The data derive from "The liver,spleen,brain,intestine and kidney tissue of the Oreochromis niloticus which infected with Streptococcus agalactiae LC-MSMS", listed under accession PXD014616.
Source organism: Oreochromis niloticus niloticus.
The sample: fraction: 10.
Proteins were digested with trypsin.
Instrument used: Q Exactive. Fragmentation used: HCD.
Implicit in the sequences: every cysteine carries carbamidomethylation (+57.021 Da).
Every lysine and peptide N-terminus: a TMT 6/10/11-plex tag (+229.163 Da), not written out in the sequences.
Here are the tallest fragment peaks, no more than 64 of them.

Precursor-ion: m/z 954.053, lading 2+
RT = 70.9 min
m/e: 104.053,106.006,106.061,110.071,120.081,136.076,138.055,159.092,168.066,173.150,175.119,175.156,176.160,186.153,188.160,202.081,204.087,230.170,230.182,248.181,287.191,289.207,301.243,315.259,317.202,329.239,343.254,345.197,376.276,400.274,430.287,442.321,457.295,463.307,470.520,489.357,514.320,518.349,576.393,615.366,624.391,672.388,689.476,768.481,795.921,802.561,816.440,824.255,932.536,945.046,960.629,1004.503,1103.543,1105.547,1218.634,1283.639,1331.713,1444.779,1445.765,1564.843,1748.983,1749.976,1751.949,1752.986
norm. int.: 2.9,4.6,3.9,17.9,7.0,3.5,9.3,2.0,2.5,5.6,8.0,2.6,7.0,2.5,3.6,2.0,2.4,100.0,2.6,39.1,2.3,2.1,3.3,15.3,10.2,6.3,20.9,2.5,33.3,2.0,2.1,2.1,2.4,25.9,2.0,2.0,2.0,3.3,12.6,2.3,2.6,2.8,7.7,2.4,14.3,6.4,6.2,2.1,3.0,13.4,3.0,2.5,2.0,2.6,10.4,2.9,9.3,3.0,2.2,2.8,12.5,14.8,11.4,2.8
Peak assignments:
m/z 230.170: tag ion
m/z 376.276: y1
m/z 463.307: y2
m/z 343.254: b1
m/z 315.259: a1
m/z 945.046: parent-H2O++
m/z 576.393: y3
m/z 1218.634: b12
m/z 1331.713: b13
m/z 689.476: y4
m/z 802.561: y5
m/z 816.440: b8
m/z 960.629: y7
m/z 104.053: Imm-M
m/z 1564.843: y15
m/z 672.388: b6
m/z 1105.547: b11
m/z 1004.503: b10
m/z 457.295: b3
m/z 615.366: b5
m/z 514.320: b4
m/z 202.081: int(GSG)
m/z 400.274: b2
Assignment: LGGGTGSGMGTLLISK, probability 0.99
Modified residues: only the fixed ones
Share of listed intensity explained: 55%
Backbone bonds with an ion: 14 of 15
Specificity: one end was not made by the enzyme
Order not shown by the fragments: S7-G8